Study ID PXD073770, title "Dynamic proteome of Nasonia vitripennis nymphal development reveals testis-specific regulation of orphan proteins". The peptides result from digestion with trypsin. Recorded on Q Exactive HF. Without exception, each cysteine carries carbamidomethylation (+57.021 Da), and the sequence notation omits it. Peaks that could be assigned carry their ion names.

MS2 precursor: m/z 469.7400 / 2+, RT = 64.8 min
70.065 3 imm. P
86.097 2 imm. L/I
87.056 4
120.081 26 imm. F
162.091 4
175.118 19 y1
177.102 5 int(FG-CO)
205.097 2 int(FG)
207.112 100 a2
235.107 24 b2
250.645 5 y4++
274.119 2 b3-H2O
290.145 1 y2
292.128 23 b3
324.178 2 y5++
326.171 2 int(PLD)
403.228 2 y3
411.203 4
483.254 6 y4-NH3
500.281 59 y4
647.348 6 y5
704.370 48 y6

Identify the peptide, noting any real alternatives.
SFGFPLDR
Match confidence: near certain, 99%

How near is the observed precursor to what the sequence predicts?
Error in ppm: -0.3 (calculated m/z 469.7402).

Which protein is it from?
Uncharacterized protein (100118531, A0A7M6UVR8), residues 658 to 665 (other genes whose proteins hold it: 1).

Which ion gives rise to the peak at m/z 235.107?
The m/z 235.107 peak is b2, meaning the first 2 residues (SF), charge 1+.